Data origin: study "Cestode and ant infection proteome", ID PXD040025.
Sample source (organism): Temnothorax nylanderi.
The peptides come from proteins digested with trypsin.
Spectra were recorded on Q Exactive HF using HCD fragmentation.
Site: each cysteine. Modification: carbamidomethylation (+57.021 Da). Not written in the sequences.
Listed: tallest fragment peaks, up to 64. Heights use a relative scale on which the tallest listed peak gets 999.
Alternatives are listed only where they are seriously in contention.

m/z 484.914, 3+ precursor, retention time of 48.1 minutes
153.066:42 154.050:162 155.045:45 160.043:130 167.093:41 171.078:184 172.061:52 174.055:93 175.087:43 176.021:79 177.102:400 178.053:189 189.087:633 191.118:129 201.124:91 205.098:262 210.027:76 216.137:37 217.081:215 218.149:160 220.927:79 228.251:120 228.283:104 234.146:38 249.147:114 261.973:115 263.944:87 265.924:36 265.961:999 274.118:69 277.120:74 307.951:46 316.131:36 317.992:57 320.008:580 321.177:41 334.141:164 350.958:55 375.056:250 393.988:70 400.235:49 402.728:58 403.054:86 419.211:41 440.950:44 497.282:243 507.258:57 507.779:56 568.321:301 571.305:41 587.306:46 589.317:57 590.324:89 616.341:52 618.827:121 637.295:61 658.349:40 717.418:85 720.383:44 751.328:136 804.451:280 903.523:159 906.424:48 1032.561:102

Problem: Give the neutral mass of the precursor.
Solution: The value is 1451.720 Da, the product of (m/z − 1.00728) and 3.

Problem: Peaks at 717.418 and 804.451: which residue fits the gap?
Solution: Between the peaks lies a gap of 87.033, matching serine (S), for which the residue mass is 87.032.

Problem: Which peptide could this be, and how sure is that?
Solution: SEGFEVSKEELAK, probability 99%

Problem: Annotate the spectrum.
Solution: 218.15 is y2, 589.32 is y5, 717.42 is y6, 804.45 is y7, 402.73 is y7 2+, 903.52 is y8, 1032.56 is y9, 590.32 is y10 2+, 618.83 is y11 2+, 217.08 is b2, 201.12 is y2-NH3, 571.31 is y5-H2O, 507.78 is y9-H2O 2+, 189.09 is a2, 316.13 is int. EGF-H2O, 334.14 is int. EGF

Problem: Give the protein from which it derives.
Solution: Profilin (LOC112468604, A0A6J1RLV6, Temnothorax curvispinosus), residues 33 to 45.

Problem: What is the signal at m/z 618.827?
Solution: Identity of m/z 618.827: y11 2+ - the last 11 residues (GFEVSKEELAK), charge 2+.